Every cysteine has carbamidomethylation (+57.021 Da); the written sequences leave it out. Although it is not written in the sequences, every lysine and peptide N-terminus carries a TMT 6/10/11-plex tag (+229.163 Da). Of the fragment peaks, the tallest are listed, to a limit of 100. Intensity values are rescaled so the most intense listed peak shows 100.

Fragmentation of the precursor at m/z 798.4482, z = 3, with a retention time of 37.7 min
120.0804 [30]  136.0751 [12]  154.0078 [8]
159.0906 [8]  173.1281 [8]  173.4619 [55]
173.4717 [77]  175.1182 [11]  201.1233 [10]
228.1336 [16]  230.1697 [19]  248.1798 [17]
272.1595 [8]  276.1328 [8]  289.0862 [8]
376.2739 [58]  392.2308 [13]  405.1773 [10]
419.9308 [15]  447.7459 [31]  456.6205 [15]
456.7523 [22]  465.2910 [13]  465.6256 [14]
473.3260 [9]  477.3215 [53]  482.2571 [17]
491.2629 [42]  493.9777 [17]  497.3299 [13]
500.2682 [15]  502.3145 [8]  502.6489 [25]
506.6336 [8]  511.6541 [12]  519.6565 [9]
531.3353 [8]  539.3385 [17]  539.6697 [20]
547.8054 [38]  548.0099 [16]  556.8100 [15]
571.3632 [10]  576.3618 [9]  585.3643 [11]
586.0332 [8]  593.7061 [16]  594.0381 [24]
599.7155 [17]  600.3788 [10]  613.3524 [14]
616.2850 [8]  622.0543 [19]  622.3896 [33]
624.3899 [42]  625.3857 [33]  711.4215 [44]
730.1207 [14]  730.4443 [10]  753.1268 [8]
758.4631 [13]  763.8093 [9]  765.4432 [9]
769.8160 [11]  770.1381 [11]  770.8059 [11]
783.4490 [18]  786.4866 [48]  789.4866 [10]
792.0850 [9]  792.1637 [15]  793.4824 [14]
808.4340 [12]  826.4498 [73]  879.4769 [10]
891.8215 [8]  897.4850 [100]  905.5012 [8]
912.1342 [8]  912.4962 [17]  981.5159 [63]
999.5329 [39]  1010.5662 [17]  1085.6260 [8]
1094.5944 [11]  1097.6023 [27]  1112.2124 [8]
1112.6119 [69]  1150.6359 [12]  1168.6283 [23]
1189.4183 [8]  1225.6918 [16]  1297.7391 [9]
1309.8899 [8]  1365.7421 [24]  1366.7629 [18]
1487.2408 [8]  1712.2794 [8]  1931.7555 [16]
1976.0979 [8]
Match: GPLQGTESLLASLADSFTK (99%)
Modifications: only the fixed ones | Theoretical neutral mass: 2392.3255 Da | Matched intensity: 44% | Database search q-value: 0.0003 | Protein match: Vacuolar fusion protein MON1 (CTHT_0067370, G0SGS3) | Protein positions: 333-351
Labelled peaks: imm. F at 120.0804, internal-SL-CO at 173.1281, internal-SL at 201.1233, whole tag at 230.1697, internal-LAS at 272.1595, y1+ at 376.2739, y2+ at 477.3215, b3+ at 497.3299, y3+ at 624.3899, b4+ at 625.3857, y4+ at 711.4215, b6-H2O+ at 765.4432, b6+ at 783.4490, y5-H2O+ at 808.4340, y5+ at 826.4498, y6-H2O+ at 879.4769, y6+ at 897.4850, b7+ at 912.4962, b8-H2O+ at 981.5159, b8+ at 999.5329, y7+ at 1010.5662, b9-H2O+ at 1094.5944, y8+ at 1097.6023, b9+ at 1112.6119, y9-H2O+ at 1150.6359, y9+ at 1168.6283, b10+ at 1225.6918, b12-H2O+ at 1365.7421

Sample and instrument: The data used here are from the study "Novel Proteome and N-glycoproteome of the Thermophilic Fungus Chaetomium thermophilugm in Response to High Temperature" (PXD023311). Organism(s): Thermochaetoides thermophila. Sample conditions: strain: CGMCC 3.17990; material: mycelium; medium: CCM medium; time: 3 days growth; temperature: 30, 50 and 55 °C mixed in one TMT set; fraction: 1. enzyme=trypsin. Data were collected with HCD fragmentation on Q Exactive Plus.